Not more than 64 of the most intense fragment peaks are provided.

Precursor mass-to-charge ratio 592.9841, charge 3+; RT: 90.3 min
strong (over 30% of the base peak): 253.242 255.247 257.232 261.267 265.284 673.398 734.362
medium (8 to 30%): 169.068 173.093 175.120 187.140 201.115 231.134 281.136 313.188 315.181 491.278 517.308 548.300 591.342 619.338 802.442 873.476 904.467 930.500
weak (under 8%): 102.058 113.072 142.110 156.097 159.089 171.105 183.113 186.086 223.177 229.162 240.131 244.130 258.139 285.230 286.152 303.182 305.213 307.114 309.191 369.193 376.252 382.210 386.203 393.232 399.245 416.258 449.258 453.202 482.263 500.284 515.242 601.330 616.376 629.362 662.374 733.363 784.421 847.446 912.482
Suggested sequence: [TMTpro]-ADGADLGAEGVTLQR 0.99
Modifications: a TMTpro tag on the N-terminus; Theoretical neutral mass: 1775.9338 Da; Precursor mass error: -1.9 ppm; Backbone bonds with an ion: 13 of 14; Protein's organism: Cricetulus griseus; Measured neutral mass: 1775.930 Da; Residues whose order the peaks leave open: L13-Q14
Assignments:
- 734.362: b5
- 673.398: y6
- 548.300: b3
- 930.500: y9
- 802.442: y7
- 517.308: y4
- 175.120: y1
- 491.278: b2
- 619.338: b4
- 873.476: y8
- 591.342: a4
- 904.467: b7
- 616.376: y5
- 376.252: b1
- 847.446: b6
- 416.258: y3
- 286.152: y2-17
- 601.330: b4-18
- 912.482: y9-18
- 500.284: y4-17
- 305.213: tag ion

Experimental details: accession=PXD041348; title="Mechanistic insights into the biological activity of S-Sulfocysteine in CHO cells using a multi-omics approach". The material is from Cricetulus griseus. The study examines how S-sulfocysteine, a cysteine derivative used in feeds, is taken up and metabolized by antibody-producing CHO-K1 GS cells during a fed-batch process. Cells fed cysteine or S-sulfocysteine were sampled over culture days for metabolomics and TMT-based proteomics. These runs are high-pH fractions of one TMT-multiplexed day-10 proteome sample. The enzyme used for digestion was trypsin. Instrument | timsTOF Pro.